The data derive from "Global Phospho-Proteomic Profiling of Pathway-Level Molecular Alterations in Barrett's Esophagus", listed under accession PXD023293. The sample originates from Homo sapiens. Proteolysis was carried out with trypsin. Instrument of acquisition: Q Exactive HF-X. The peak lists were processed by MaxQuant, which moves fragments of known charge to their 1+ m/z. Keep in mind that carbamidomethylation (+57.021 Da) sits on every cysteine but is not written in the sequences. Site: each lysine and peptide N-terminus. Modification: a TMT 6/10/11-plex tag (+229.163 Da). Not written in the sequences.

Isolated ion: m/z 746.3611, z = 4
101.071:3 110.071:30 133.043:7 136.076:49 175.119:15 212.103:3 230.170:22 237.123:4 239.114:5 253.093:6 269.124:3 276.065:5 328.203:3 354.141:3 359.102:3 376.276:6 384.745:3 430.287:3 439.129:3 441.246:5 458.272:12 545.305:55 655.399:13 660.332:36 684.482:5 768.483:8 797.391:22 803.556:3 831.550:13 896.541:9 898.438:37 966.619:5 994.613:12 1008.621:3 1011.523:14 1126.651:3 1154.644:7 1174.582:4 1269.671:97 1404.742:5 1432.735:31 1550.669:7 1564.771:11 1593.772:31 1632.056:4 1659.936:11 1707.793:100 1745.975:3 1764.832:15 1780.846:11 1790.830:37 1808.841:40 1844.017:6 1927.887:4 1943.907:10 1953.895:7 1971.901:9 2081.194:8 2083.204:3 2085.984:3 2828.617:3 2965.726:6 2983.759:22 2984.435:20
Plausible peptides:
* PKFYCDYCDTYLTHDSPSVR: 99%
Mods: only the fixed ones
Theoretical neutral mass: 2981.4094 Da
Explained intensity: 77%
Cleavages seen: 15 of 19
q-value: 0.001
Protein match: U1 small nuclear ribonucleoprotein C (SNRPC, P09234)
Precursor neutral mass: 2981.415 Da
Residues whose order the peaks leave open: P1-K2, C8-D9, P17-V19
Peak labels:
101.071 3 ?
110.071 30 H immonium
133.043 7 C(cam) immonium
136.076 49 Y immonium
175.119 15 y1
212.103 3 ?
230.170 22 whole tag
237.123 4 ?
239.114 5 TH internal
253.093 6 HD internal
269.124 3 ?
276.065 5 CD internal
328.203 3 ?
354.141 3 THD internal
359.102 3 ?
376.276 6 ?
384.745 3 ?
430.287 3 ?
439.129 3 YCD internal
441.246 5 y4-17
458.272 12 y4
545.305 55 y5
655.399 13 ?
660.332 36 y6
684.482 5 b2
768.483 8 ?
797.391 22 y7
803.556 3 a3
831.550 13 b3
896.541 9 ?
898.438 37 y8
966.619 5 a4
994.613 12 b4
1008.621 3 ?
1011.523 14 y9
1126.651 3 a5
1154.644 7 b5
1174.582 4 y10
1269.671 97 b6
1404.742 5 a7
1432.735 31 b7
1550.669 7 ?
1564.771 11 ?
1593.772 31 ?
1632.056 4 ?
1659.936 11 ?
1707.793 100 b9
1745.975 3 ?
1764.832 15 ?
1780.846 11 a10
1790.830 37 b10-18
1808.841 40 b10
1844.017 6 ?
1927.887 4 ?
1943.907 10 a11
1953.895 7 b11-18
1971.901 9 b11
2081.194 8 ?
2083.204 3 ?
2085.984 3 ?
2828.617 3 ?
2965.726 6 ?
2983.759 22 ?
2984.435 20 ?